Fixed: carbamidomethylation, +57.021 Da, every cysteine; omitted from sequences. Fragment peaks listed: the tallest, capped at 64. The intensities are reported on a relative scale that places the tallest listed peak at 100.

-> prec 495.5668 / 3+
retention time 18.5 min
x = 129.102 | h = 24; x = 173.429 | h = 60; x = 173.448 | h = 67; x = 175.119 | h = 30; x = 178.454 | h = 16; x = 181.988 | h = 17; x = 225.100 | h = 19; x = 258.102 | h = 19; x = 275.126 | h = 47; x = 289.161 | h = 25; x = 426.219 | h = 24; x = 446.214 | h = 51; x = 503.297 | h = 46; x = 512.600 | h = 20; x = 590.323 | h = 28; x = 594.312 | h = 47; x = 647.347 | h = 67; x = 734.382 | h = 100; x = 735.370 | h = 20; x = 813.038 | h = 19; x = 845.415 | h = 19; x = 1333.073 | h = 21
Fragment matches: 175.119 -> y1, 225.100 -> b4^2, 275.126 -> b2, 503.297 -> y4, 590.323 -> y5, 647.347 -> y6, 734.382 -> y7, 845.415 -> y8-17
Possible peptides:
  HHSSSSQSGSSIQR | very strong, 99%
Modified residues: none
Formula: C57H93N23O24
Theoretical neutral mass: 1483.6764 Da
Bonds covered: 7 of 13
Protein match: Zinc finger CCCH domain-containing protein 13 (Zc3h13, E9Q784)
Location: 330-343
Taxon: Mus musculus
Order not fixed by the main ion series: S5-Q7, S11-Q13

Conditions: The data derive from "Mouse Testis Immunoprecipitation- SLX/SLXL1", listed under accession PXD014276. Material from Mus musculus was analysed. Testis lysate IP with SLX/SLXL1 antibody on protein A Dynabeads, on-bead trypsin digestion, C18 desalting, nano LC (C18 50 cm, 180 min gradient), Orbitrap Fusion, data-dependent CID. The protease used was trypsin. Dissociation method: HCD.